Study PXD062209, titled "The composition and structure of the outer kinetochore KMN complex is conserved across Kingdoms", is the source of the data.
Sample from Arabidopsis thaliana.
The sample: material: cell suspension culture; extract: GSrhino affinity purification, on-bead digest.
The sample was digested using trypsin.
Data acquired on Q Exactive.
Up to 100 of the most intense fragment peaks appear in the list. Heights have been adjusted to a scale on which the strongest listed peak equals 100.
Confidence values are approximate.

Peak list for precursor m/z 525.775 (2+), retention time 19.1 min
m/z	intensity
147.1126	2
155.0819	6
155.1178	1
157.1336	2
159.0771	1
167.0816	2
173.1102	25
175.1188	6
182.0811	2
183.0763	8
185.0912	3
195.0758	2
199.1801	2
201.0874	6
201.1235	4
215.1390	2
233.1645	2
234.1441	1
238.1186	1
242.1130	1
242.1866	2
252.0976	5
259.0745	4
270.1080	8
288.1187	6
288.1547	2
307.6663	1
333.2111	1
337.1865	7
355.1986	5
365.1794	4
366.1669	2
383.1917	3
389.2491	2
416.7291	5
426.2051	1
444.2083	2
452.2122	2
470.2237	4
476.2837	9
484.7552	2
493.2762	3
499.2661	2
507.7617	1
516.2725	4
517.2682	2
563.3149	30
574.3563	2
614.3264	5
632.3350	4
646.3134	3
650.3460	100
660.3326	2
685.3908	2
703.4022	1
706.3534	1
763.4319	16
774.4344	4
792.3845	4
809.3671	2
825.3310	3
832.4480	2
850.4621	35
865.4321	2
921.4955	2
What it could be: {"EASLSSSTIR": "almost certain"}
Monoisotopic mass: 1049.5353 Da; Intensity explained: 67%; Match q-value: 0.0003; Precursor neutral mass: 1049.535 Da; Residues the ladder does not order: T8-I9
Marked peaks: 175.1188 = y1 +R; 389.2491 = y3 +TI; 476.2837 = y4 +S; 563.3149 = y5 +S; 650.3460 = y6 +S; 763.4319 = y7 +L; 850.4621 = y8 +S; 921.4955 = y9 +A; 201.0874 = b2 +EA; 288.1187 = b3 +S; 632.3350 = y6-H2O; 832.4480 = y8-H2O; 416.7291 = y8-H2O²⁺; 183.0763 = b2-H2O; 270.1080 = b3-H2O; 383.1917 = b4-H2O; 470.2237 = b5-H2O; 517.2682 = prec-NH3²⁺; 159.0771 = int(AS); 201.1235 = int(SL); 215.1390 = int(TI); 288.1547 = int(SLS)